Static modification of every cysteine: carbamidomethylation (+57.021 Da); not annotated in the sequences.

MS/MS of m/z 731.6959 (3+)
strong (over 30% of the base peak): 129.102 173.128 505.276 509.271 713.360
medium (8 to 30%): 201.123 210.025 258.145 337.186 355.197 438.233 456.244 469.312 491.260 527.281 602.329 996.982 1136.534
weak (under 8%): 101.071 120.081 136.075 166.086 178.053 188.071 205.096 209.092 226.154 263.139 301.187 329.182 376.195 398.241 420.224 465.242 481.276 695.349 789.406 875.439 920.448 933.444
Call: SIGADTALNTITDTCDRIKQ - strong, 90%
Mass error: -3.8 ppm; Share of listed intensity explained: 21%; Protein match: ATP-dependent 6-phosphofructokinase, platelet type (PFKP, Q01813); Residues: 549-568; Neutral mass: 2192.066 Da; Termini: one end was not made by the enzyme; Order not fixed by the main ion series: S1-I2, T6-A7, L8-I11, T12-D13, T14-Q20
What each peak is:
- immonium Q, 101.07
- a2, 173.13
- b2, 201.12
- b3, 258.15
- a4, 301.19
- b4, 329.18
- y13++, 789.41
- y15++, 875.44
- y7, 920.45
- y18++, 996.98
- y9, 1136.53

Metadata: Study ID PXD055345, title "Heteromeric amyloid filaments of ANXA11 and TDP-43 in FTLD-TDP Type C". Sample from Homo sapiens. The sample: material: prefrontal cortex, sarkosyl-insoluble filament extract; clinical group: FTLD-TDP type C; extract: sarkosyl-insoluble, chymotrypsin digest; fraction: 1. Enzymatic digestion was performed using chymotrypsin. MS2 spectra: HCD, acquired on Q Exactive Plus.